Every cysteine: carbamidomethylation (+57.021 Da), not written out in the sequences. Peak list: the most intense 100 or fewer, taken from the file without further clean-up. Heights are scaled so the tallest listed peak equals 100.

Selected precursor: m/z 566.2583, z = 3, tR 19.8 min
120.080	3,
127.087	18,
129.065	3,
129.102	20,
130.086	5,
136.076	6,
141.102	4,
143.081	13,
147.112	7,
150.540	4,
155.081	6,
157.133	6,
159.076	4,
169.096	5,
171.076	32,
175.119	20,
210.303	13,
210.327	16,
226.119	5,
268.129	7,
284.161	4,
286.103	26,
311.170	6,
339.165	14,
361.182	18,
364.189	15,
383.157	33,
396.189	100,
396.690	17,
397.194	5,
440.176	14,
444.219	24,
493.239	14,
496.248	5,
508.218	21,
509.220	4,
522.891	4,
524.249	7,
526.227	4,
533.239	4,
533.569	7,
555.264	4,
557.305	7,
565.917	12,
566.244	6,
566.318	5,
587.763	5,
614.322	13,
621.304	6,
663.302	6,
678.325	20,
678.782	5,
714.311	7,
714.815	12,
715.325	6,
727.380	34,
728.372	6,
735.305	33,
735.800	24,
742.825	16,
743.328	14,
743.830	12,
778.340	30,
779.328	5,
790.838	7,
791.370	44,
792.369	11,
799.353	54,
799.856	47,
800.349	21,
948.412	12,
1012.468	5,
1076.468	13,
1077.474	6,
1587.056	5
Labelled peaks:
* 175.119 = y1
* 396.189 = y6²⁺
* 339.165 = b3
* 791.370 = b8
* 311.170 = a3
* 396.690 = y6²⁺+i
* 397.194 = y6²⁺+2i
* 792.369 = b8+i
Proposed peptides:
1) (pyro)-QVQNGPSPDEMDIQR | 0.90
Modifications: cyclisation to pyroglutamate on the N-terminus
Molecular formula: C69H109N21O27S
Calculated monoisotopic mass: 1695.7522 Da
Matched intensity: 21%
Bond coverage: 4 of 14
From protein: Ena/VASP-like protein (EVL, Q9UI08)
Residues: 124-138
Neutral mass: 1695.753 Da

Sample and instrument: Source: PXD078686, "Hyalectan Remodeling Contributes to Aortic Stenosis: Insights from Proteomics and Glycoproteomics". The sample was taken from Homo sapiens. Sample details: material: aortic valve leaflet; extract: 4 M guanidine hydrochloride extract (core matrisome), deglycosylated. The peptides come from proteins digested with trypsin. The peptide ions were fragmented by HCD; the mass spectrometer was Q Exactive HF.